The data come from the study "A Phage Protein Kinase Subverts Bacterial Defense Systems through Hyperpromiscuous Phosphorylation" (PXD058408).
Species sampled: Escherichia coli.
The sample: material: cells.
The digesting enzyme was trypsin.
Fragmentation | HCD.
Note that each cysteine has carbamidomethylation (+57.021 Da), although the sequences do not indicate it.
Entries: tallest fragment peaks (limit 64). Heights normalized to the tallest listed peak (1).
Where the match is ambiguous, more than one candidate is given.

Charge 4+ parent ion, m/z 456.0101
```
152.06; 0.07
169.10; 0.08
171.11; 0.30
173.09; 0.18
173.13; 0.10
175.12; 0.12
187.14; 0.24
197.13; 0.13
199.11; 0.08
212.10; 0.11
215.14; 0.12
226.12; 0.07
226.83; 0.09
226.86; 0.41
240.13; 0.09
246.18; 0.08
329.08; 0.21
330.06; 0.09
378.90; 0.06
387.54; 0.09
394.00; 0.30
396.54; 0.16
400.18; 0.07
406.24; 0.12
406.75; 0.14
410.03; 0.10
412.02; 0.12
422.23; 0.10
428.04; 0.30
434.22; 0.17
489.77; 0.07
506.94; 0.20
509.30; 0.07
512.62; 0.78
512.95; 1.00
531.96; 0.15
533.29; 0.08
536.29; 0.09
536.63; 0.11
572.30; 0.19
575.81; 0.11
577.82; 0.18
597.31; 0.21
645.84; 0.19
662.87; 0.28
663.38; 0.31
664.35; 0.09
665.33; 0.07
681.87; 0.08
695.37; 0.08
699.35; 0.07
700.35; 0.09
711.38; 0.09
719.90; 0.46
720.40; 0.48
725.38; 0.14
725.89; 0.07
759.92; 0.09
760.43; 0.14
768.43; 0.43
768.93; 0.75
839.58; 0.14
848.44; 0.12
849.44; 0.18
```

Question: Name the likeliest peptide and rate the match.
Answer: ITAPNGLHTRPAAQFVK [99%]

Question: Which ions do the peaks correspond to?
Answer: [(246.18, "y2"), (197.13, "y3++"), (663.38, "y6"), (760.43, "y7"), (509.30, "y9++"), (577.82, "y10++"), (662.87, "y12++"), (719.90, "y13++"), (768.43, "y14++"), (512.62, "y14+++"), (536.29, "y15+++"), (215.14, "b2"), (711.38, "y13-NH3++"), (759.92, "y14-NH3++"), (187.14, "a2"), (240.13, "internal PAA"), (512.95, "y14+++ 13C"), (536.63, "y15+++ 13C"), (720.40, "y13++ 13C"), (768.93, "y14++ 13C")]

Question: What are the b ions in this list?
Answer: b2.

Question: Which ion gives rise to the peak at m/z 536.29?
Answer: mz=536.29; ion=y15+++; description=the last 15 residues (APNGLHTRPAAQFVK), charge 3+

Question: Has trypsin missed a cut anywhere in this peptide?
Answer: Missed cleavages: none.